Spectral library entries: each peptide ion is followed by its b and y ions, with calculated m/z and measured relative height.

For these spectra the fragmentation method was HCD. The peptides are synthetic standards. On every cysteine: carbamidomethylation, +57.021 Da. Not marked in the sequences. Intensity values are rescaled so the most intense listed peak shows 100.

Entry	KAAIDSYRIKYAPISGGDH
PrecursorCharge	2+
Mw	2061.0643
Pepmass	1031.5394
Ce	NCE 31
Mass          Intensity [%] Annotation
=========================================
156.0768      50.0          y1
271.1037      15.0          y2
328.1252      10.0          y3
384.2605      5.0           b4
385.1466      30.0          y4
472.1786      65.0          y5
499.2875      30.0          b5
585.2627      5.0           y6
682.3155      75.0          y7
753.3526      30.0          y8
782.3994      10.0          y14++
795.9537      15.0          b14++
839.4698      5.0           b15++
896.4912      10.0          b17++
905.4839      15.0          b8
916.4159      20.0          y9
931.9734      15.0          y17++
954.0047      100.0         b18++
967.4919      10.0          y18++
1018.5680     10.0          b9
1044.5109     10.0          y10
1146.6630     25.0          b10
1309.7263     20.0          b11
1380.7634     50.0          b12
1563.7914     10.0          y14
1590.9003     10.0          b14
1678.8184     5.0           y15
1907.0022     10.0          b18

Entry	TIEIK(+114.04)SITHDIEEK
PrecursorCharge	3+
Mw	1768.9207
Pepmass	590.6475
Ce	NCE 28
Mass          Intensity [%] Annotation
=========================================
147.1128      6.0           y1
215.1390      32.0          b2
276.1554      7.0           y2
344.1816      8.0           b3
405.1980      2.0           y3
436.2114      2.0           y7++
518.2820      3.0           y4
536.2695      4.0           y9++
633.3090      2.0           y5
657.3384      20.0          y10++
713.8804      20.0          y11++
747.8936      1.0           b12++
778.4017      100.0         y12++
834.9438      2.0           y13++
871.4156      8.0           y7
984.4996      2.0           y8
1071.5317     8.0           y9

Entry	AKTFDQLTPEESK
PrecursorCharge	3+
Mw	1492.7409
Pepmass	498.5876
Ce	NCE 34
Mass          Intensity [%] Annotation
=========================================
147.1128      8.0           y1
200.1394      17.0          b2
234.1448      22.0          y2
282.1448      3.0           b5++
295.1450      40.0          y5++
301.1870      4.0           b3
345.6689      6.0           y6++
346.1741      9.0           b6++
363.1874      18.0          y3
448.2554      3.0           b4
453.2400      4.0           b8++
492.2300      17.0          y4
563.2824      10.0          b5
589.2828      100.0         y5
674.3250      8.0           b12++
690.3304      22.0          y6
691.3409      22.0          b6
803.4146      2.0           y7
804.4250      8.0           b7

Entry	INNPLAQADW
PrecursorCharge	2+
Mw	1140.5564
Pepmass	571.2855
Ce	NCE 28
Mass          Intensity [%] Annotation
=========================================
205.0972      100.0         y1
228.1343      16.0          b2
320.1241      36.0          y2
342.1772      13.0          b3
391.1612      10.0          y3
439.2299      12.0          b4
519.2198      11.0          y4
552.3140      17.0          b5
590.2569      10.0          y5
623.3511      17.0          b6
751.4097      9.0           b7
800.3937      7.0           y7
822.4468      7.0           b8
937.4738      9.0           b9

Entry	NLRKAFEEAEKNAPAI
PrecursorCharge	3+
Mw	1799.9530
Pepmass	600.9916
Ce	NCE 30
Mass          Intensity [%] Annotation
=========================================
132.1019      61.0          y1
203.1390      9.0           y2
228.1343      4.0           b2
292.1874      6.0           b5++
300.1918      69.0          y3
365.7216      7.0           b6++
371.2289      9.0           y4
384.2354      7.0           b3
430.2429      10.0          b7++
494.7642      18.0          b8++
530.2827      13.0          b9++
594.8040      14.0          b10++
613.3668      16.0          y6
658.8515      17.0          b11++
715.8730      23.0          b12++
742.4094      21.0          y7
751.3915      100.0         b13++
787.4203      10.0          y14++
799.9179      5.0           b14++
835.4365      73.0          b15++
859.4785      10.0          b7
942.4891      9.0           y9
988.5211      7.0           b8
1071.5317     5.0           y10
1188.6007     8.0           b10

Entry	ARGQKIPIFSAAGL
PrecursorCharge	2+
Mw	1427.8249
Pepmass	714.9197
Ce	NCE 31
Mass          Intensity [%] Annotation
=========================================
132.1019      8.0           y1
189.1234      18.0          y2
228.1455      3.0           b2
260.1605      14.0          y3
331.1976      6.0           y4
376.2323      4.0           b7++
413.2256      7.0           b4
418.2296      7.0           y5
432.7743      5.0           b8++
506.3085      9.0           b9++
541.3205      23.0          b5
549.8246      19.0          b10++
565.2980      11.0          y6
585.3431      46.0          b11++
620.8617      42.0          b12++
649.3724      22.0          b13++
654.4045      100.0         b6
775.4349      32.0          y8
864.5414      26.0          b8
888.5189      5.0           y9
1011.6098     18.0          b9
1098.6418     7.0           b10
1169.6790     9.0           b11